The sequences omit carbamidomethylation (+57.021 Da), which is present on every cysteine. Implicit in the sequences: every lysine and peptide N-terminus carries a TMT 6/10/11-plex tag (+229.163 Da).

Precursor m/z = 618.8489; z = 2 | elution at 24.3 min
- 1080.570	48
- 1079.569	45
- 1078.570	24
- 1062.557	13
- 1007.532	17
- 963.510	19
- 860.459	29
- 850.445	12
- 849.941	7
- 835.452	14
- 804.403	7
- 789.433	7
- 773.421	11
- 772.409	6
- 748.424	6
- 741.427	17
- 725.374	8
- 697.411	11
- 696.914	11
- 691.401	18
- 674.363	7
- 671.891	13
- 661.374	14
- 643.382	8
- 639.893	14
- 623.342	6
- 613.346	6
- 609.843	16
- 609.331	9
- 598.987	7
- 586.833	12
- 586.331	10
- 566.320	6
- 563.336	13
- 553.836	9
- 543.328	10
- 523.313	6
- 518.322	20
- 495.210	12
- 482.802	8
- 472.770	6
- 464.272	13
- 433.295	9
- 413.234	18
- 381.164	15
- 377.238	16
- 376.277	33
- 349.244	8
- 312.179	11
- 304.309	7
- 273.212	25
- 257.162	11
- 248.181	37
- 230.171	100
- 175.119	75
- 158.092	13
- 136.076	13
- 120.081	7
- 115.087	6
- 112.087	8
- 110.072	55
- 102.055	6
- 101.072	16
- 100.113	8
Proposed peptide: FSVQGSQVR
Estimated confidence: almost certain, 99%
Not ruled out: none found
Elemental formula: C51[13C]4H90N15[15N]O16; Calculated monoisotopic mass: 1235.6825 Da; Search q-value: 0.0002; Measured neutral mass: 1235.683 Da; Order taken from the database: none
Marked peaks:
230.171  whole tag
175.119  y1
860.459  y8
963.510  b7
691.401  b4
101.072  Q immonium
609.843  precursor-H2O^2+
377.238  b1
835.452  b6
563.336  b3
464.272  b2
158.092  y1-NH3
1062.557  b8
773.421  y7
257.162  y2-NH3
349.244  a1
112.087  R-NH3 immonium
674.363  y6
120.081  F immonium
748.424  b5

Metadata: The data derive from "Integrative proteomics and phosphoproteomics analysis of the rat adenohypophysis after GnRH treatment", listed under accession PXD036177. The material is from Rattus norvegicus. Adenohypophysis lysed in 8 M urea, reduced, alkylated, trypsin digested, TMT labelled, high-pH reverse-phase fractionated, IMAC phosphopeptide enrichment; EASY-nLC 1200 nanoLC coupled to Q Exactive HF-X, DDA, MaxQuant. Sample details: material: adenohypophysis; multiplexed conditions: negative control and GnRH (gonadorelin) treated. The sample was digested using trypsin. Peptides were fragmented with HCD.